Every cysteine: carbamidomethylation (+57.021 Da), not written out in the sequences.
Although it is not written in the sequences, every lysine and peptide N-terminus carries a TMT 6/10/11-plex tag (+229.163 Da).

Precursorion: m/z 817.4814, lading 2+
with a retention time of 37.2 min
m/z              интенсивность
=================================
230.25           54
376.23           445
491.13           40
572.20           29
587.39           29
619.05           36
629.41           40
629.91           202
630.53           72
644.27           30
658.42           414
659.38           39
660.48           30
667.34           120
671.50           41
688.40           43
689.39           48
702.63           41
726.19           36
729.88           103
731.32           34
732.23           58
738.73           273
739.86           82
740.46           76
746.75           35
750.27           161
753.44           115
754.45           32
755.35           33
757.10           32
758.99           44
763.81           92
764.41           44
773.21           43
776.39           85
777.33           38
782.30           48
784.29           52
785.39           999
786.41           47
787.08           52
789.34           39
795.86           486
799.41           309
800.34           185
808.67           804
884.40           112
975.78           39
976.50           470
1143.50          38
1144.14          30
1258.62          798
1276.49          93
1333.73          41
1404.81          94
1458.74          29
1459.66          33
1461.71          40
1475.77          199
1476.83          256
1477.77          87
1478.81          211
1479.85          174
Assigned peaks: {"y1 +K": 376.23, "y2 +D": 491.13, "y4 +MQ": 750.27, "y6 +PE": 976.50, "y7 +K": 1333.73, "y7++": 667.34, "b2 +AK": 658.42, "b3 +P": 755.35, "b4 +E": 884.40, "b6 +MQ": 1143.50, "b7 +D": 1258.62, "b7++": 629.91, "a2": 630.53, "precursor-H2O++": 808.67, "b2 13C": 659.38}
Peptide: AKPEMQDK
ID confidence: 0.99
Modifications: only the fixed ones
Molecular formula: C63[13C]12H127N14[15N]3O20S
Mass error: +0.3 ppm
Intensity explained: 42%

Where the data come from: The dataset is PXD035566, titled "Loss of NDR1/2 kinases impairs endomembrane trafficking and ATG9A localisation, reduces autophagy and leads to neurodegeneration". Source species: Mus musculus. The sample: strain: C57BL/6J background; material: hippocampus; time: postnatal day 20; extract: total proteome (phospho-enrichment flow-through), high-pH reversed-phase fraction; tmt mix: 5 control and 5 Ndr1/2 double knockout hippocampi; fraction: high-pH fraction 4. Digestion: trypsin. MS2 spectra: CID, acquired on Orbitrap Eclipse. Fragment tolerance: 0.5 m/z.